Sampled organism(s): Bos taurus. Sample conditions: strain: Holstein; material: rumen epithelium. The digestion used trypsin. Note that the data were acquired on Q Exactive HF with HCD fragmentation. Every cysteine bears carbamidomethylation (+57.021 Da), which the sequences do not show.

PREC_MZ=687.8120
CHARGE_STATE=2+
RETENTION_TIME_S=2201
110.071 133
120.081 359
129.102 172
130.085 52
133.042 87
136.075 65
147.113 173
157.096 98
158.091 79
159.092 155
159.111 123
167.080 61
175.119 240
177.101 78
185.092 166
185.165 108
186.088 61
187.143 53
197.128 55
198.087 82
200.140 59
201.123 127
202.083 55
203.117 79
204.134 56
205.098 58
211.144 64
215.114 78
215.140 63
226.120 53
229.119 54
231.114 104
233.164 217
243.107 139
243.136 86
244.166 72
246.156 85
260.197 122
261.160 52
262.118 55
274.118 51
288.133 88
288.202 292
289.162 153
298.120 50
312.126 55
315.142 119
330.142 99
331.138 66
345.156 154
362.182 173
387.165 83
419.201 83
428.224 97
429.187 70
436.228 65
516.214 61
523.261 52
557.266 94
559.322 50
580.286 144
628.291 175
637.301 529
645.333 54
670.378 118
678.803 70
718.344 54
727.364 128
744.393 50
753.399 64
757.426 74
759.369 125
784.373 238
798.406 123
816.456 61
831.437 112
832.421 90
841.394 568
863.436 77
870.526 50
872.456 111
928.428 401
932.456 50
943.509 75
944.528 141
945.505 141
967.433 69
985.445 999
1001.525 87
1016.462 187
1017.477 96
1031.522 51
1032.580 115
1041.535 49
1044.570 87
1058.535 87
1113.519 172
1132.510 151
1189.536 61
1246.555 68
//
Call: GAGGFGSGFGGSFGGR, 99%
PTMs: none
Formula: C60H83N19O19
Calculated monoisotopic mass: 1373.6113 Da
Precursor mass error: -1.3 ppm
Cleavages seen: 13 of 15
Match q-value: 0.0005
Fragment matches:
ion	m/z
y11	985.445
y9	841.394
y7	637.301
y10	928.428
immonium F	120.081
y1	175.119
y8	784.373
y3	289.162
y12	1132.510
y6	580.286
b4	243.107
y4-NH3	419.201
a3	158.091
y2-NH3	215.114
b6-H2O	429.187
parent-H2O++	678.803
y11-H2O	967.433
y14	1246.555
y4	436.228
y13	1189.536
b3	186.088
b7-H2O	516.214
internal GGF	262.118
internal GSG	202.083
y5	523.261